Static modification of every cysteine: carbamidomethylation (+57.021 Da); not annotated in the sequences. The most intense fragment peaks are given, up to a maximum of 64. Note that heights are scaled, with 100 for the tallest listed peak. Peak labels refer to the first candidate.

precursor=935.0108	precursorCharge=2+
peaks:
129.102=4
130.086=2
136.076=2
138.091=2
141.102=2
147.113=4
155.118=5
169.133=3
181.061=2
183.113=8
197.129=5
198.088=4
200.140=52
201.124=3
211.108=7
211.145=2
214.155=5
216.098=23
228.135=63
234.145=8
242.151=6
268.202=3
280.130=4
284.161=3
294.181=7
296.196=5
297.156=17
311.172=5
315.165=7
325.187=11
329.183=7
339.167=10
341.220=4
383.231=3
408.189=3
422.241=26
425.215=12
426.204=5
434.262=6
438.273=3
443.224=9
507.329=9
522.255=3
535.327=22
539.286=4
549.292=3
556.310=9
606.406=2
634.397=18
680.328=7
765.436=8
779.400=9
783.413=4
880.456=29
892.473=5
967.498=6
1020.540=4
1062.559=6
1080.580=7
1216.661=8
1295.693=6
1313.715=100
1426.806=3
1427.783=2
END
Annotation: 147.113 y1, 234.145 y2, 434.262 y4, 549.292 y5, 680.328 y6, 779.400 y7, 892.473 y8, 1020.540 y9, 1216.661 y11, 1313.715 y12, 1426.806 y13, 228.135 b2, 315.165 b3, 443.224 b4, 556.310 b5, 129.102 y1-H2O, 130.086 y1-NH3, 1295.693 y12-H2O, 211.108 b2-NH3, 297.156 b3-H2O, 425.215 b4-H2O, 539.286 b5-NH3, 200.140 a2, 169.133 int. PV-CO, 183.113 int. LS-H2O, 197.129 int. PV, 198.088 int. SQ-H2O, 201.124 int. LS, 211.145 int. LP, 214.155 int. QL-CO, 216.098 int. SQ, 242.151 int. QL, 294.181 int. PPV, 311.172 int. LSQ-H2O, 325.187 int. PVQ, 329.183 int. LSQ, 341.220 int. VQI, 422.241 int. PPVQ, 438.273 int. PVQI, 535.327 int. PPVQI, 634.397 int. PPVQIV
Possible identities:
- NLSQLPPVQIVMDSLSK - 0.99
Modified residues: none
Mass error: -0.4 ppm
Share of listed intensity explained: 80%
Cleavages seen: 13 of 16
Protein: Hydroxyacid-oxoacid transhydrogenase, mitochondrial (Adhfe1, Q8R0N6)
Residues: 81-97
Taxon: Mus musculus
Precursor neutral mass: 1868.007 Da
Order not fixed by the main ion series: N1-L2, P7-V8, S14-L15

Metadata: The sample material stems from Mus musculus. Sample conditions: material: heart mitochondria; extract: digitonin, BN-PAGE gel slices. Digest: trypsin. Which instrument? Q Exactive. Note that fragments of known charge are reported as if singly charged.